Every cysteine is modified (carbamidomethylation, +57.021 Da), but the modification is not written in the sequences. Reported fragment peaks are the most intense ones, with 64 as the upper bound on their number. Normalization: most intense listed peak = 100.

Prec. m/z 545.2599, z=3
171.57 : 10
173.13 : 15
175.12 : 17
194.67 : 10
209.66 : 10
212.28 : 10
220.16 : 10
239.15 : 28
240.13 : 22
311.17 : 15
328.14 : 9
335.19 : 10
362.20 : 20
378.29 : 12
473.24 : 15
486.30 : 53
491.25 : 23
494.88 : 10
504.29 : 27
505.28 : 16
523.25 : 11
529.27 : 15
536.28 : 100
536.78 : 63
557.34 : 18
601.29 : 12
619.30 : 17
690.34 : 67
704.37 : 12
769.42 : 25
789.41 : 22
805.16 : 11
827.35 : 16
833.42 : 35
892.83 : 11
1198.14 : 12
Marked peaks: {"362.20": "y3 +SQK", "491.25": "y4 +E", "619.30": "y5 +Q", "690.34": "y6 +A", "789.41": "y7 +V", "473.24": "y4-18", "601.29": "y5-18", "240.13": "b2-18", "311.17": "b3-18", "328.14": "b6-18^2+", "827.35": "b8-18"}
First choice: EKADNDATVAQESQK
Match confidence: highly likely, 90%
Modifications: none
Formula: C65H108N20O29
Calculated monoisotopic mass: 1632.7591 Da
Bond coverage: 5 of 14
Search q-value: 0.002
From protein: TolA-like protein, putative (EHI_052780, C4M3R7)
Species: Entamoeba histolytica
Neutral mass: 1632.758 Da
Stretches of unproven order: E1-T8, S13-K15

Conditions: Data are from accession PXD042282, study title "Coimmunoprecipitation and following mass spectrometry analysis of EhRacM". organism=Entamoeba histolytica HM-1:IMSS. Conditions of this sample: strain: HM-1:IMSS; material: trophozoites; genotype: HA-EhRacM overexpression; treatment: DSP crosslinking; medium: BIS medium; extract: anti-HA co-immunoprecipitation eluate. Protease used: trypsin. Analysis was carried out on Orbitrap Fusion Lumos.